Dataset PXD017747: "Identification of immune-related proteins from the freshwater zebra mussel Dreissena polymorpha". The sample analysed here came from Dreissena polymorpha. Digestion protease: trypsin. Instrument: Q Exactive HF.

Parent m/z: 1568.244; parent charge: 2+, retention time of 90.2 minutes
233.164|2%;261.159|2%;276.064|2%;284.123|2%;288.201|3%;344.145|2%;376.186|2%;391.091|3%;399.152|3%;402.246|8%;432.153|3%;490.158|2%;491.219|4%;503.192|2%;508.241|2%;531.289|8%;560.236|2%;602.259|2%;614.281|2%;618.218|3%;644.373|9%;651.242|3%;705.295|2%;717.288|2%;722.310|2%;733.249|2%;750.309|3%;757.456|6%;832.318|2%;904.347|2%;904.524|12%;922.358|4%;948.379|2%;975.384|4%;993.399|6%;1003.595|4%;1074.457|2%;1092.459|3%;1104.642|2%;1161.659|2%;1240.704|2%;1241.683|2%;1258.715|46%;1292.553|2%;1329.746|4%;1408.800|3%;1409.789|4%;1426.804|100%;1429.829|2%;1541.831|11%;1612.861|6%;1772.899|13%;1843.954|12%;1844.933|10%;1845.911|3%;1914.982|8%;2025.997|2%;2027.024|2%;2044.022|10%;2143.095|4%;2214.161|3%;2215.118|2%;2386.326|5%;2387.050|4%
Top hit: FLDDC(cam)VGDAVEAAC(cam)ADPAPGTVFLLENLR
Estimated probability: 99%
PTMs: carbamidomethylation on C5 and carbamidomethylation on C14 | Chemical formula: C136H211N35O46S2 | Share of listed intensity explained: 86% | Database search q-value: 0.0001 | Stretches of unproven order: F1-L2, G7-D8, L28-R29
Explained peaks: 288.201 y2+ | 402.246 y3+ | 531.289 y4+ | 644.373 y5+ | 757.456 y6+ | 904.524 y7+ | 1003.595 y8+ | 1104.642 y9+ | 1161.659 y10+ | 1258.715 y11+ | 1329.746 y12+ | 1426.804 y13+ | 1541.831 y14+ | 1612.861 y15+ | 1772.899 y16+ | 1843.954 y17+ | 1914.982 y18+ | 2044.022 y19+ | 2143.095 y20+ | 261.159 b2+ | 376.186 b3+ | 491.219 b4+ | 651.242 b5+ | 750.309 b6+ | 922.358 b8+ | 993.399 b9+ | 1092.459 b10+ | 1292.553 b12+ | 1240.704 y11-H2O+ | 1241.683 y11-NH3+ | 1408.800 y13-H2O+ | 1409.789 y13-NH3+ | 2025.997 y19-H2O+ | 2027.024 y19-NH3+ | 904.347 b8-H2O+ | 975.384 b9-H2O+ | 1074.457 b10-H2O+ | 233.164 a2+ | 276.064 internal DC(cam) | 284.123 internal ADP | 344.145 internal LDD | 391.091 internal DDC(cam) | 432.153 internal DC(cam)VG | 490.158 internal DDC(cam)V